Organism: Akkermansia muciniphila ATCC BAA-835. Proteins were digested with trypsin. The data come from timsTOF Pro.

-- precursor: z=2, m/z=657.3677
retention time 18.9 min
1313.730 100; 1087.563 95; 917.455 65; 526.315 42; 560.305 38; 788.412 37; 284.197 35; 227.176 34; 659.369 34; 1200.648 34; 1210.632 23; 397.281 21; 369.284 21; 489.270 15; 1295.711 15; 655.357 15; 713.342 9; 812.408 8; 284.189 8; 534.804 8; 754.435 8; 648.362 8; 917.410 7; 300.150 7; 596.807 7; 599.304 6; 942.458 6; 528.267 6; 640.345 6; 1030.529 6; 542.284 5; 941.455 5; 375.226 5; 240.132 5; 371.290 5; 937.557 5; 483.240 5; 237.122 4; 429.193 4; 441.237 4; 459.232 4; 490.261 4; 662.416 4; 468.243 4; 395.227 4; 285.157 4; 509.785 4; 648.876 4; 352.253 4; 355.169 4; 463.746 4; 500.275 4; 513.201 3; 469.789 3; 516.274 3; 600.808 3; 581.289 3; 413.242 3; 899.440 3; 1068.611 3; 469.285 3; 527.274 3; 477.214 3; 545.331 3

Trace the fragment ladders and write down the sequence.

With m/z 657.3677 and charge 2+, the precursor has a neutral mass of 1312.721 Da.

In the y series, reading runs from the C-terminus and begins at water plus a proton (19.018):
y? 375.226: +356.208 = a gap of unknown composition
y? 489.270: +114.044 = N
y? 560.305: +71.035 = A
y? 659.369: +99.064 = V
y? 788.412: +129.043 = E
y? 917.455: +129.043 = E
y? 1030.529: +113.074 = L/I
y? 1087.563: +57.034 = G
y? 1200.648: +113.085 = L/I
Remaining mass between the last y ion and MH+: 113.08 = L/I

b series read N-terminus first; origin at a proton (1.007):
b2 227.176: +226.169 = tentatively L/I + L/I
b3 284.197: +57.021 = G
b4 397.281: +113.084 = L/I
b5 526.315: +129.034 = E
b6 655.357: +129.042 = E
b7 754.435: +99.078 = V

So far the sequence reads LLGLEEVAN{356.208}, with masses in place of the unread parts. Any L could be I.

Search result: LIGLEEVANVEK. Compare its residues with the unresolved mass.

VEK weighs 356.206, for the gap of 356.208.
The whole peptide comes to 1312.724 Da, against 1312.721 measured.

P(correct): 0.99
Peak identities:
mz,ion
227.176,b2
284.197,b3
285.157,int VAN
369.284,a4
375.226,y3
397.281,b4
413.242,int IGLE
459.232,y8 2+
489.270,y4
526.315,b5
542.284,y5-H2O
560.305,y5
648.362,parent-H2O 2+
655.357,b6
659.369,y6
754.435,b7
788.412,y7
899.440,y8-H2O
917.455,y8
1030.529,y9
1087.563,y10
1200.648,y11
1313.730,parent